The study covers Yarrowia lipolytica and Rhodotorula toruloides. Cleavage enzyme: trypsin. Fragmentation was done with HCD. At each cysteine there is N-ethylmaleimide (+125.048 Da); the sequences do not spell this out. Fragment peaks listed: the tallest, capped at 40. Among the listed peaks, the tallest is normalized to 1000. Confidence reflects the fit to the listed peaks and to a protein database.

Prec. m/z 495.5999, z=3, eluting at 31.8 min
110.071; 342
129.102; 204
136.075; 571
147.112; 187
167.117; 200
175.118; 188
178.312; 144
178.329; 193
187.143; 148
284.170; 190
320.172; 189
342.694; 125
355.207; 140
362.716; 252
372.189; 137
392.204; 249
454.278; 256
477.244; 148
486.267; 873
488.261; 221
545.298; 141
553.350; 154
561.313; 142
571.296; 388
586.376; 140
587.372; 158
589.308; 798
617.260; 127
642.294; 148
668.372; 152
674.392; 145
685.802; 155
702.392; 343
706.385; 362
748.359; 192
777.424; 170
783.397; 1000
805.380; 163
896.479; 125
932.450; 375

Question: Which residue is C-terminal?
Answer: Lysine, i.e. K.

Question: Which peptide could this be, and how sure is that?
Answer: YRPATLDDVVAHK (confidence 0.99)

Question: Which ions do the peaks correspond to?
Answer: {"147.112": "y(1)", "284.170": "y(2)", "355.207": "y(3)", "454.278": "y(4)", "553.350": "y(5)", "668.372": "y(6)", "783.397": "y(7)", "392.204": "y(7)^2", "896.479": "y(8)", "320.172": "b(2)", "488.261": "b(4)", "589.308": "b(5)", "702.392": "b(6)", "932.450": "b(8)", "129.102": "y(1)-18", "571.296": "b(5)-18", "342.694": "b(6)-18^2", "561.313": "a(5)", "110.071": "imm H", "136.075": "imm Y"}

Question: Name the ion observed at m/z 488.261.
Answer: The signal at m/z 488.261 is annotated b(4): the first 4 residues (YRPA), charge 1+.

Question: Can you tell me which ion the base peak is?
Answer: The ion observed at m/z 783.397 is y(7). It represents the last 7 residues (DDVVAHK), charge 1+.